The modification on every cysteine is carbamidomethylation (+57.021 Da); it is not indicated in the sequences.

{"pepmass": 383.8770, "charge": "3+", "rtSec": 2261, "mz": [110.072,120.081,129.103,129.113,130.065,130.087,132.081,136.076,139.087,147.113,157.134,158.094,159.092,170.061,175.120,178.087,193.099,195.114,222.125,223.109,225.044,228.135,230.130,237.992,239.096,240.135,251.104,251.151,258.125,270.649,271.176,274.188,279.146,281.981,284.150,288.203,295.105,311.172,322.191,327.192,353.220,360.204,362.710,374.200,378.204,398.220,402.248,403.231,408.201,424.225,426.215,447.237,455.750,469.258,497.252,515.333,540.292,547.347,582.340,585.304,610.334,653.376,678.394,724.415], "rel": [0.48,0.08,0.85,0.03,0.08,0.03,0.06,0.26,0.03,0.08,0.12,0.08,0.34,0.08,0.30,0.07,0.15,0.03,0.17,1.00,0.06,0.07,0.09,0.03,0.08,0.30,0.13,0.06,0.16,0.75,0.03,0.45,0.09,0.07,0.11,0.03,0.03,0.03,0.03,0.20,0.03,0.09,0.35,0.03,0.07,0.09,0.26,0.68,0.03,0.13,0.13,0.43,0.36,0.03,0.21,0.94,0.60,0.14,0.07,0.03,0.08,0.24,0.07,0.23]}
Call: [-17.0265]-QKWALHEVR
Confidence in the match: confident, 99%
Theoretical neutral mass: 1148.6091 Da
Intensity explained: 65%
Backbone bonds with an ion: 7 of 8
From protein: Protein cramped-like (CRAMP1, Q96RY5)
Order taken from the database: Q1-K2
Matched peaks:
mz,ion
223.109,b2-NH3
270.649,y4++
403.231,y3
540.292,y4
110.072,imm H
274.188,y2
447.237,y7-NH3++
455.750,y7++
362.710,y6++
159.092,imm W
175.120,y1
240.135,b2
653.376,y5
724.415,y6
497.252,b4
327.192,y5++
222.125,b2-H2O
258.125,internal WA
426.215,b3
398.220,a3
230.130,internal WA-CO
610.334,b5
158.094,y1-NH3
378.204,parent-NH3+++
582.340,a5
251.151,internal LH
322.191,internal ALH
374.200,b6++
469.258,a4
129.113,imm R
408.201,b3-H2O

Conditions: The analysed material came from Homo sapiens. The proteins had been digested by trypsin. The data were collected using HCD fragmentation.